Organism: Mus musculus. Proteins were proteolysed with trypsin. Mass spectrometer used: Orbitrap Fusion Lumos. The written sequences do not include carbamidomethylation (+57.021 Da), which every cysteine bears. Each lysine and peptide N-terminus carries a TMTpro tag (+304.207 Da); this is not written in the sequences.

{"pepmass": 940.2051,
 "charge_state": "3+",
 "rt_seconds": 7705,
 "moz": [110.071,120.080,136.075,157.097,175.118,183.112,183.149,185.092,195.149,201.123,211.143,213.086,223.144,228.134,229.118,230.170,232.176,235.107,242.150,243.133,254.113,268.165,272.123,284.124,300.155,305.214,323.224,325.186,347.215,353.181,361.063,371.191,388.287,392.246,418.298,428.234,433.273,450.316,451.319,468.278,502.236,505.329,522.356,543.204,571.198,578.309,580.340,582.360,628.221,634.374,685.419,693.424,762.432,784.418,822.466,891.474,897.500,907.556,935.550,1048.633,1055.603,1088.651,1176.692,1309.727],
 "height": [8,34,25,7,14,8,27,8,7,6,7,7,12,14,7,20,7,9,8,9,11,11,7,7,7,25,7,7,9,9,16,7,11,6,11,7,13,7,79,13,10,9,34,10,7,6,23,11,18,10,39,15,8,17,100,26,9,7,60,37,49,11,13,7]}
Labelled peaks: y1 +K (451.319), y2 +A (522.356), y3 +Y (685.419), y7 (1055.603), b1 +Q (433.273), b2 +F (580.340), b3 +L (693.424), b4 +E (822.466), b5 +L (935.550), b6 +L (1048.633), b7 +Q (1176.692), y2-NH3 (505.329), a5 (907.556), internal PS-CO (157.097), internal PS (185.092), internal NI (228.134), internal YA (235.107), internal LQ (242.150), internal LE (243.133), internal PSS-H2O (254.113), internal PSS (272.123), internal VPSS (371.191), immonium F (120.080), immonium Y (136.075), whole tag (305.214)
Suggested sequence: QFLELLQFNINVPSSVYAK
Estimated confidence: very high
Lower-ranked matches: none found
Modifications: only the fixed ones | Elemental formula: C120[13C]14H210N26[15N]4O35 | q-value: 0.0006 | Protein match: Cyclin-Y (Ccny, Q8BGU5) | Protein positions: 255-273